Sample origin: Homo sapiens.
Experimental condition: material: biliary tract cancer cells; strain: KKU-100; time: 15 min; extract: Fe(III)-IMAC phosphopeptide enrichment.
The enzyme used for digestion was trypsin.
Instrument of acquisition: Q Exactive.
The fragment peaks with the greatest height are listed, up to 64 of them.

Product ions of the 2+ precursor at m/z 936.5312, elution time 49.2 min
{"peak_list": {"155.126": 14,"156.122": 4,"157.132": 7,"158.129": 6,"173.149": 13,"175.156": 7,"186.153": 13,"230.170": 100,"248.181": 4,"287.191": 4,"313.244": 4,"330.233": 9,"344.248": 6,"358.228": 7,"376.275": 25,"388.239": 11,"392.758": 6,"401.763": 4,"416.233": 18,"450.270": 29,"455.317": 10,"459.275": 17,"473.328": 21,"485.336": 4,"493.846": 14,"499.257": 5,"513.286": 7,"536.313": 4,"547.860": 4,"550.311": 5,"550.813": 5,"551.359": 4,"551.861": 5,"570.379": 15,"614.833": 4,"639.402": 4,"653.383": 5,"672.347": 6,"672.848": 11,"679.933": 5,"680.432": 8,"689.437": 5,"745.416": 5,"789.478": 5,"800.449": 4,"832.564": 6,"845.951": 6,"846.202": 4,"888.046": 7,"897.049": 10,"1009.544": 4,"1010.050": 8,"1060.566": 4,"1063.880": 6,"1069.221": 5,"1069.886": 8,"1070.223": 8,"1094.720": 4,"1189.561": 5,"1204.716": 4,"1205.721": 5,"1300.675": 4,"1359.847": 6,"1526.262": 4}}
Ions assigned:
230.170,tag ion
287.191,b1
376.275,y1
388.239,a2
416.233,b2
455.317,y2-H2O
473.328,y2
513.286,b3
570.379,y3
639.402,y4-H3PO4
679.933,y9-H3PO4++
1204.716,b8-H3PO4
1205.721,b8-H3PO4 isotope
Matches:
* [TMT6plex]-GEPPAPK[TMT6plex]S[Phospho]PPK[TMT6plex] | confident, 99%
PTMs: a TMT 6/10/11-plex tag on the N-terminus, a TMT 6/10/11-plex tag on K7, phosphorylation on S8 and a TMT 6/10/11-plex tag on K11
Molecular formula: C74[13C]12H142N16[15N]3O24P
Monoisotopic mass: 1871.0526 Da
Matched intensity: 39%
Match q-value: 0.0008
From protein: Formin-like protein 1 (FMNL1, O95466)
Precursor neutral mass: 1871.048 Da
Stretches of unproven order: P4-S8